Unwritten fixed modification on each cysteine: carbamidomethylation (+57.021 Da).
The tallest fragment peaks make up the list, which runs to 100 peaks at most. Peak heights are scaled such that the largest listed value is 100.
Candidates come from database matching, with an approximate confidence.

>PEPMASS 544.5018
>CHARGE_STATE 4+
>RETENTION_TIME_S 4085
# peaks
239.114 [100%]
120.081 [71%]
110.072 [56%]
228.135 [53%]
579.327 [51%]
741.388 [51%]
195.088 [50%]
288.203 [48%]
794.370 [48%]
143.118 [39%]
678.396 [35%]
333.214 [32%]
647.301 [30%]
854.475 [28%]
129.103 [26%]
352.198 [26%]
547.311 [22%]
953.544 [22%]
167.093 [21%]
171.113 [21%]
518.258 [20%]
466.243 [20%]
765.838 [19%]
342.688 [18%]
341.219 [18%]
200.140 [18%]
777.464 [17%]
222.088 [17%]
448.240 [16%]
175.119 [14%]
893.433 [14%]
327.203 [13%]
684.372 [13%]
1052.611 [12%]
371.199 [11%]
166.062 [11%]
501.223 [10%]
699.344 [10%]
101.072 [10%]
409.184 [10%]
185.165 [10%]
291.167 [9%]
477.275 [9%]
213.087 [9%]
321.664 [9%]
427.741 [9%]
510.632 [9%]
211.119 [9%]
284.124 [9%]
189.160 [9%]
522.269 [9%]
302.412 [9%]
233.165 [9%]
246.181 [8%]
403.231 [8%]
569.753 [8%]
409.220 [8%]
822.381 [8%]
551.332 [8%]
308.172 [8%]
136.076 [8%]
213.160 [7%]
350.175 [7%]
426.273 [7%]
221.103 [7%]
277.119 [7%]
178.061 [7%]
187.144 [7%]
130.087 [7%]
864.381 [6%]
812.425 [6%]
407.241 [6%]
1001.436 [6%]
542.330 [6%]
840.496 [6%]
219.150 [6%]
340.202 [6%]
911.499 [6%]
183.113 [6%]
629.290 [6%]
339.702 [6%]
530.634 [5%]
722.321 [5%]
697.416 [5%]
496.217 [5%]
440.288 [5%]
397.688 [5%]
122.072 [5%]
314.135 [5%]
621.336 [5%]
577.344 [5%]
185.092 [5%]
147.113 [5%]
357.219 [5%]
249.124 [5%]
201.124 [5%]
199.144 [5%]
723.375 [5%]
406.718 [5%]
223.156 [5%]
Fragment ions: 110.072 is imm. H, 120.081 is imm. F, 171.113 is a2, 175.119 is y1, 314.135 is b3, 409.220 is y3, 501.223 is y8²⁺, 569.753 is y9²⁺, 647.301 is b12-H2O²⁺, 722.321 is y12²⁺, 765.838 is y13²⁺, 822.381 is y14²⁺, 864.381 is y7, 1001.436 is y8
Proposed peptide: TPDAFISSFAHHASCHFSR
Est. probability: 0.99
Competing matches: none
Precursor error: +1.3 ppm
Backbone bonds with an ion: 9 of 18
Observed mass: 2173.978 Da
Order not shown by the fragments: T1-D3, A4-F5, S8-A10, A13-H16, F17-S18

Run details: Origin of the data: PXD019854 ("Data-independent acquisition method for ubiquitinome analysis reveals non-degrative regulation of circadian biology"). Source species: Homo sapiens. Lysis in SDC buffer, reduction/alkylation, trypsin/LysC digestion; basic reversed-phase fractionation into 96 fractions concatenated into pools; K-ε-GG antibody diGly enrichment; nanoLC (50 cm C18) on Q Exactive HF-X, DDA Top12 HCD for library. Experimental condition: strain: U2OS; material: cells; treatment: MG132 (proteasome inhibitor); dose: 10 µM; time: 4 h; medium: DMEM with 10% fetal bovine serum; extract: diGly (K-ε-GG) antibody enrichment; fraction: pool P2. The digest was prepared with trypsin. How were the ions fragmented? By HCD.